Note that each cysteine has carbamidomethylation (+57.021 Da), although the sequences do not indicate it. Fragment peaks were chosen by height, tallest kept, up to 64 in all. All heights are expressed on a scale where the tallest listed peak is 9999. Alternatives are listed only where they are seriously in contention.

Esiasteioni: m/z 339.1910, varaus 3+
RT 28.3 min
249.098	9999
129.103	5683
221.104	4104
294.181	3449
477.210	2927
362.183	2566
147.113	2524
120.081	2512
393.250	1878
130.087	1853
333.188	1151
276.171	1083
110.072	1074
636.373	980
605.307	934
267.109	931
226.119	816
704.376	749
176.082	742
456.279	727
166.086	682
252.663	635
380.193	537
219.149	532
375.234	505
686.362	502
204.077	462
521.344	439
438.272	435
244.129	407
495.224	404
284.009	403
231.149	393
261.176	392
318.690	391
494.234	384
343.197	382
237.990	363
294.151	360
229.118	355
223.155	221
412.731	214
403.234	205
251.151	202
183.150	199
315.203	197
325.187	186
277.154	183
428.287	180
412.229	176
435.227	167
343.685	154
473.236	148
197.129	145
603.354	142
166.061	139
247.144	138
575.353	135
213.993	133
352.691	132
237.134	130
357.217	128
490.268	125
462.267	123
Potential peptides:
#1 EHIDKVFK | 99%
Mods: none | Calculated monoisotopic mass: 1014.5498 Da | Precursor neutral mass: 1014.551 Da
Identified fragments:
249.098	9999 (b(2)-H2O)
129.103	5683 (y(1)-H2O)
221.104	4104 (n/a)
294.181	3449 (y(2))
477.210	2927 (b(4)-H2O)
362.183	2566 (b(3)-H2O)
147.113	2524 (y(1))
120.081	2512 (imm(F))
393.250	1878 (y(3))
130.087	1853 (y(1)-NH3)
333.188	1151 (precursor-H2O³⁺)
276.171	1083 (y(2)-H2O)
110.072	1074 (imm(H))
636.373	980 (y(5))
605.307	934 (b(5)-H2O)
267.109	931 (b(2))
226.119	816 (n/a)
704.376	749 (b(6)-H2O)
176.082	742 (n/a)
456.279	727 (internal-IDKV)
166.086	682 (n/a)
252.663	635 (y(4)-NH3²⁺)
380.193	537 (b(3))
219.149	532 (internal-VF-CO)
375.234	505 (y(6)²⁺)
686.362	502 (n/a)
204.077	462 (n/a)
521.344	439 (y(4))
438.272	435 (n/a)
244.129	407 (internal-DK)
495.224	404 (b(4))
284.009	403 (n/a)
231.149	393 (n/a)
261.176	392 (y(4)²⁺)
318.690	391 (y(5)²⁺)
494.234	384 (n/a)
343.197	382 (internal-DKV)
237.990	363 (n/a)
294.151	360 (n/a)
229.118	355 (internal-ID)
223.155	221 (internal-HI-CO)
412.731	214 (n/a)
403.234	205 (n/a)
251.151	202 (internal-HI)
183.150	199 (n/a)
315.203	197 (n/a)
325.187	186 (n/a)
277.154	183 (y(2)-NH3)
428.287	180 (n/a)
412.229	176 (n/a)
435.227	167 (b(7)²⁺)
343.685	154 (n/a)
473.236	148 (n/a)
197.129	145 (y(3)²⁺)
603.354	142 (n/a)
166.061	139 (n/a)
247.144	138 (internal-VF)
575.353	135 (n/a)
213.993	133 (n/a)
352.691	132 (b(6)-H2O²⁺)
237.134	130 (n/a)
357.217	128 (internal-IDK)
490.268	125 (internal-DKVF)
462.267	123 (n/a)

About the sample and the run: In terms of species, the sample is from Homo sapiens. Fragmentation mode: HCD.